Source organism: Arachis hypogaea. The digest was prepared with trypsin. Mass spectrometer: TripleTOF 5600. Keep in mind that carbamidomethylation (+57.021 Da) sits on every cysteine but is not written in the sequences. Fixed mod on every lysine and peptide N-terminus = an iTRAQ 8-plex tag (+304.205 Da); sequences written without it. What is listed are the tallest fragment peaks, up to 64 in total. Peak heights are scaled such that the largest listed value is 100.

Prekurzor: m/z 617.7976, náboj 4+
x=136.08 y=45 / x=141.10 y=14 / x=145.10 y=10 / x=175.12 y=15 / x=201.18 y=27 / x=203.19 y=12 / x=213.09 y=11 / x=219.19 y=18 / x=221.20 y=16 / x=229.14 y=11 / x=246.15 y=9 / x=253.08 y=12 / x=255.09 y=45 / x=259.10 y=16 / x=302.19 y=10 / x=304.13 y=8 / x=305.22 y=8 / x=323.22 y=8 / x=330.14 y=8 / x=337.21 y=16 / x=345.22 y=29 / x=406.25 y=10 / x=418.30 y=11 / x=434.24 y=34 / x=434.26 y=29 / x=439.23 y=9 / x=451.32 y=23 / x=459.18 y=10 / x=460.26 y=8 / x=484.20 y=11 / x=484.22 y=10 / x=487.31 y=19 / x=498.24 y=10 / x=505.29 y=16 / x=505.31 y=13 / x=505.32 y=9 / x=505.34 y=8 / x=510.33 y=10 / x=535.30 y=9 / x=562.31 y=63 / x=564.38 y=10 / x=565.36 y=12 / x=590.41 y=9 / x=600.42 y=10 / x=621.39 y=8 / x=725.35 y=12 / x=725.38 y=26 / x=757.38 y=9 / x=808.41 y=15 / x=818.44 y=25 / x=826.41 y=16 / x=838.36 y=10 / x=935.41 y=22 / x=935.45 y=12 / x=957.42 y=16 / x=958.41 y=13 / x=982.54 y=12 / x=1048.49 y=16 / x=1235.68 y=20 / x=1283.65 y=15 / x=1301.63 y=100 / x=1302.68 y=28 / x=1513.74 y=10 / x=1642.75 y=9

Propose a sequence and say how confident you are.
#1 EAGYTEPDPRDDLSGTDVAR (prob. 99%)

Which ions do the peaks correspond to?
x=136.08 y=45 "imm. Y" / x=141.10 y=14 "n/a" / x=145.10 y=10 "n/a" / x=175.12 y=15 "y1" / x=201.18 y=27 "n/a" / x=203.19 y=12 "n/a" / x=213.09 y=11 "internal PD" / x=219.19 y=18 "n/a" / x=221.20 y=16 "n/a" / x=229.14 y=11 "n/a" / x=246.15 y=9 "y2" / x=253.08 y=12 "n/a" / x=255.09 y=45 "n/a" / x=259.10 y=16 "n/a" / x=302.19 y=10 "n/a" / x=304.13 y=8 "n/a" / x=305.22 y=8 "n/a" / x=323.22 y=8 "n/a" / x=330.14 y=8 "n/a" / x=337.21 y=16 "n/a" / x=345.22 y=29 "y3" / x=406.25 y=10 "a1" / x=418.30 y=11 "n/a" / x=434.24 y=34 "n/a" / x=434.26 y=29 "b1" / x=439.23 y=9 "n/a" / x=451.32 y=23 "n/a" / x=459.18 y=10 "n/a" / x=460.26 y=8 "y4" / x=484.20 y=11 "n/a" / x=484.22 y=10 "n/a" / x=487.31 y=19 "n/a" / x=498.24 y=10 "n/a" / x=505.29 y=16 "b2" / x=505.31 y=13 "n/a" / x=505.32 y=9 "n/a" / x=505.34 y=8 "n/a" / x=510.33 y=10 "n/a" / x=535.30 y=9 "n/a" / x=562.31 y=63 "b3" / x=564.38 y=10 "n/a" / x=565.36 y=12 "n/a" / x=590.41 y=9 "n/a" / x=600.42 y=10 "n/a" / x=621.39 y=8 "n/a" / x=725.35 y=12 "n/a" / x=725.38 y=26 "b4" / x=757.38 y=9 "y14^2" / x=808.41 y=15 "b5-H2O" / x=818.44 y=25 "y8" / x=826.41 y=16 "b5" / x=838.36 y=10 "n/a" / x=935.41 y=22 "n/a" / x=935.45 y=12 "n/a" / x=957.42 y=16 "n/a" / x=958.41 y=13 "n/a" / x=982.54 y=12 "n/a" / x=1048.49 y=16 "y10" / x=1235.68 y=20 "n/a" / x=1283.65 y=15 "y12-H2O" / x=1301.63 y=100 "y12" / x=1302.68 y=28 "n/a" / x=1513.74 y=10 "y14" / x=1642.75 y=9 "y15"

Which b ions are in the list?
b1, b2, b3, b4 and b5.

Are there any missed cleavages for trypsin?
Missed sites: 1, after R10.

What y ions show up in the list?
y1, y2, y3, y4, y8, y10, y12, y14 and y15.

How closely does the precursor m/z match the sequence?
The theoretical m/z is 617.8015, which gives an error of -6.3 ppm.